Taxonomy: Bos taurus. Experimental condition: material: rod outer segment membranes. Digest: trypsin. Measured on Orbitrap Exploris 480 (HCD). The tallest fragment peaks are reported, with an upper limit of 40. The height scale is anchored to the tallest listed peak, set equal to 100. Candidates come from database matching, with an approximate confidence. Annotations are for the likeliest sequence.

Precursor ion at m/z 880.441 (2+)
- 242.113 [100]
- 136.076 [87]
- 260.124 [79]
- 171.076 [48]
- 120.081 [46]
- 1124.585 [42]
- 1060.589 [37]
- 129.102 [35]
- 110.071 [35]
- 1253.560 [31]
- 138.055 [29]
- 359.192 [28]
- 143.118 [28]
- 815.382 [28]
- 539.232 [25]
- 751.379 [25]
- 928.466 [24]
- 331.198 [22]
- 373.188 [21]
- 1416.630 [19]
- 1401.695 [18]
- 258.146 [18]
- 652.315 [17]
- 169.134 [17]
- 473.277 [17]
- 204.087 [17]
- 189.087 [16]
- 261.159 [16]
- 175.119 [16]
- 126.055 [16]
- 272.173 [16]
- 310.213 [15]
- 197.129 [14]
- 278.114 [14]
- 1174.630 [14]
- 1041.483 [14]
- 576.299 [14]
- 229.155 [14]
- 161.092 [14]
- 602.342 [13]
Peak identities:
m/z 261.16: y2
m/z 539.23: y4
m/z 652.32: y5
m/z 815.38: y6
m/z 928.47: y7
m/z 1124.59: y9
m/z 1401.70: y11
m/z 189.09: b2
m/z 260.12: b3
m/z 359.19: b4
m/z 129.10: y1-H2O
m/z 751.38: y6-CH4SO
m/z 1060.59: y9-CH4SO
m/z 1174.63: y10-CH4SO
m/z 171.08: b2-H2O
m/z 242.11: b3-H2O
m/z 161.09: a2
m/z 331.20: a4
m/z 169.13: PV-CO internal
m/z 197.13: PV internal
m/z 258.15: SAV internal
m/z 278.11: YN internal
m/z 310.21: PVI internal
m/z 473.28: PVIY internal
m/z 136.08: imm Y
Shortlist:
1. TSAVYNPVIYIMM[Oxidation]NK [tentative]
2. TSAVYNPVIYIM[Oxidation]MNK [tentative]
Source protein: Rhodopsin (RHO, P02699)
Residues: 297-311
Observed mass: 1758.867 Da